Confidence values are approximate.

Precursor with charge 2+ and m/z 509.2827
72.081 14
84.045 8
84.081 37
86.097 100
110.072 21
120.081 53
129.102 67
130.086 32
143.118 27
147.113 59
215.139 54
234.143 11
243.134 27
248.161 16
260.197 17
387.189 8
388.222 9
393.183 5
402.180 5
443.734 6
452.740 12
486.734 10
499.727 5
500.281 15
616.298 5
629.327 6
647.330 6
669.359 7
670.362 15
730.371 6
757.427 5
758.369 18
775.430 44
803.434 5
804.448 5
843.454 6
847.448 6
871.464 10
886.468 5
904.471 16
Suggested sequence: LETERELK
Match confidence: very strong
Mods: none
Formula: C43H76N12O16
Intensity explained: 69%
Backbone bonds with an ion: 5 of 7
Species: Mus musculus
Order not shown by the fragments: T3-R5
Ions assigned: 86.10 (L/I immonium); 129.10 (y1-H2O); 147.11 (y1); 215.14 (a2); 775.43 (y6); 84.08 (K-NH3 immonium); 130.09 (y1-NH3); 243.13 (b2); 758.37 (b6); 260.20 (y2); 904.47 (y7); 500.28 (parent-H2O++); 452.74 (y7++); 388.22 (y6++); 84.05 (E-H2O immonium); 730.37 (a6); 629.33 (b5); 443.73 (y7-H2O++); 757.43 (y6-H2O); 886.47 (y7-H2O)

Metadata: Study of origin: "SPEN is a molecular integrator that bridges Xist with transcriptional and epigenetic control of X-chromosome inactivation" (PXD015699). The analysed material came from Mus musculus. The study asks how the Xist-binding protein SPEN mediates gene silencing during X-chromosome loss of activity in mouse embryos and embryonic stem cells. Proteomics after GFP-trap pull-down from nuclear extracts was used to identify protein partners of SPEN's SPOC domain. Digestion: trypsin. Mass spectrometer: Q Exactive HF-X. Fragmentation method: HCD.